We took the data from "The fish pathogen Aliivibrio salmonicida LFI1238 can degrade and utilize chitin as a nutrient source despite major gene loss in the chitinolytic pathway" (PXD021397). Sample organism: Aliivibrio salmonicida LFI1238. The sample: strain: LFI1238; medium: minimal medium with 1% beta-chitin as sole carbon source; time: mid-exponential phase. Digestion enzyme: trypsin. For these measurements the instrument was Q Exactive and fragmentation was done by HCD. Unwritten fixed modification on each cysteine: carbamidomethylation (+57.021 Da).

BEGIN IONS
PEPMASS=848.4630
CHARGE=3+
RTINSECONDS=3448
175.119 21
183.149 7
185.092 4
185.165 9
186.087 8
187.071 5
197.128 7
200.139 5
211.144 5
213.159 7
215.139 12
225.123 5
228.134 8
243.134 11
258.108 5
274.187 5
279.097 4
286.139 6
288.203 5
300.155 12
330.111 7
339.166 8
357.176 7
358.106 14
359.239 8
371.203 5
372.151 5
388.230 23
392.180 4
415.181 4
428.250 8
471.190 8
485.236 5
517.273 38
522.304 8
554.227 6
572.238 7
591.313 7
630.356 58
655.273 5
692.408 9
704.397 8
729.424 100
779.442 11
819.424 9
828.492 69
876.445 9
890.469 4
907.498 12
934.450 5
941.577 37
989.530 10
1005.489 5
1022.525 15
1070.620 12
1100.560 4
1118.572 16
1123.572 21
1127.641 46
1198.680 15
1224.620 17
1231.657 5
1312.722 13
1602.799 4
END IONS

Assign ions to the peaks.
175.119 -> y1; 274.187 -> y2; 388.230 -> y3; 517.273 -> y4; 630.356 -> y5; 729.424 -> y6; 828.492 -> y7; 941.577 -> y8; 1070.620 -> y9; 1127.641 -> y10; 1198.680 -> y11; 1312.722 -> y12; 428.250 -> b4; 591.313 -> b5; 704.397 -> b6; 819.424 -> b7; 876.445 -> b8; 989.530 -> b9; 1118.572 -> b10; 1231.657 -> b11; 1602.799 -> b15; 371.203 -> y3-NH3; 1100.560 -> b10-H2O; 185.165 -> LV-CO internal; 186.087 -> NA internal; 187.071 -> GE internal; 200.139 -> AK internal; 213.159 -> LV internal; 215.139 -> LE-CO internal; 225.123 -> LE-H2O internal; 228.134 -> LN internal; 243.134 -> LE internal; 258.108 -> AGE internal; 279.097 -> DY internal; 286.139 -> LDG internal; 300.155 -> GLE internal; 339.166 -> ELN-H2O internal; 357.176 -> ELN internal; 372.151 -> NAGE internal; 392.180 -> DYL internal; 415.181 -> DGLE internal

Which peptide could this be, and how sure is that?
LAKDYLDGLELNAGELVVLENVR, probability 0.99

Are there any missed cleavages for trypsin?
1, after K3.

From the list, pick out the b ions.
b4, b5, b6, b7, b8, b9, b10, b11 and b15.

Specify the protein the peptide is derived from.
Phosphoglycerate kinase (pgk, B6EMW2), residues 91 to 113.